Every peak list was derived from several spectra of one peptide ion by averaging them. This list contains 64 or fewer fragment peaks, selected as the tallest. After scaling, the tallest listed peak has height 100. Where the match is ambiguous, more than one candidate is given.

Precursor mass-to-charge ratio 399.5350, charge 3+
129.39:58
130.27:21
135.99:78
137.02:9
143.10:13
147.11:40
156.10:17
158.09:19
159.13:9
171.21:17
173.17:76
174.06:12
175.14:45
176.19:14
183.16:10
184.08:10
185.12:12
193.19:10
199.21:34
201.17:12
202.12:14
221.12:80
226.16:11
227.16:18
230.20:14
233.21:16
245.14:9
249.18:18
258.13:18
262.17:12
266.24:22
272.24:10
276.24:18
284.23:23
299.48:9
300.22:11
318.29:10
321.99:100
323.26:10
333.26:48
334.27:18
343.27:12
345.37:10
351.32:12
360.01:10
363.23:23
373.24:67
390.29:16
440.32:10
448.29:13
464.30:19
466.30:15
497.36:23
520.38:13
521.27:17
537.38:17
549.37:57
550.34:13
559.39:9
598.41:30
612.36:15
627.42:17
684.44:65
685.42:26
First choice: IINDEDGGVHK
Chance of being right: 0.90
Mods: none | Elemental formula: C50H81N15O19 | Calculated mass: 1195.5833 Da | Explained intensity: 13% | Bond coverage: 6 of 10
Fragment annotation:
m/z 147.11: y1+
m/z 199.21: a2+
m/z 497.36: y5+
m/z 284.23: y2+
m/z 249.18: y5++
m/z 227.16: b2+
m/z 612.36: y6+
m/z 323.26: b3-H2O+
m/z 440.32: y4+

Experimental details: The sample was prepared from Zea mays. Fragmentation method: HCD. MS2 resolution: low (0.5 m/z tolerance).